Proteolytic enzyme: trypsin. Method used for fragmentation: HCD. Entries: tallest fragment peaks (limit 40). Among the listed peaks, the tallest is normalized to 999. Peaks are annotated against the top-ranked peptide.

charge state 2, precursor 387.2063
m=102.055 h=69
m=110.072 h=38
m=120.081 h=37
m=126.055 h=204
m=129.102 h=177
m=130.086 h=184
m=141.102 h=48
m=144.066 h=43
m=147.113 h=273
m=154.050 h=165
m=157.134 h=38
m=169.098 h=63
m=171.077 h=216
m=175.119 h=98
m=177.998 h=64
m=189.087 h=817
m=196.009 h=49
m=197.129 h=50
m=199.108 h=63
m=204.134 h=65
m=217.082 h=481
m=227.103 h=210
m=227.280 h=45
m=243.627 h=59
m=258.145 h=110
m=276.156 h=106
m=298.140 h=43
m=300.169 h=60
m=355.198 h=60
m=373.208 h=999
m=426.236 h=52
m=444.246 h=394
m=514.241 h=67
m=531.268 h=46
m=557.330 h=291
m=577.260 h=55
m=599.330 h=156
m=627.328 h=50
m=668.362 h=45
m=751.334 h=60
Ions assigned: [(147.113, "y1"), (276.156, "y2"), (373.208, "y3"), (444.246, "y4"), (557.330, "y5"), (217.082, "b2"), (129.102, "y1-H2O"), (130.086, "y1-NH3"), (258.145, "y2-H2O"), (355.198, "y3-H2O"), (426.236, "y4-H2O"), (668.362, "y6-H2O"), (189.087, "a2"), (141.102, "AP-CO internal"), (169.098, "AP internal"), (199.108, "PE-CO internal"), (227.103, "PE internal"), (298.140, "APE internal"), (102.055, "imm(E)")]
Call: SEIAPEK
Reliability: high, 99%
Runners-up: none close
Mods: none
Calculated monoisotopic mass: 772.3967 Da
Error: +1.8 ppm
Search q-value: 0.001
Peptide ends: one end was not made by the enzyme
Order not fixed by the main ion series: S1-E2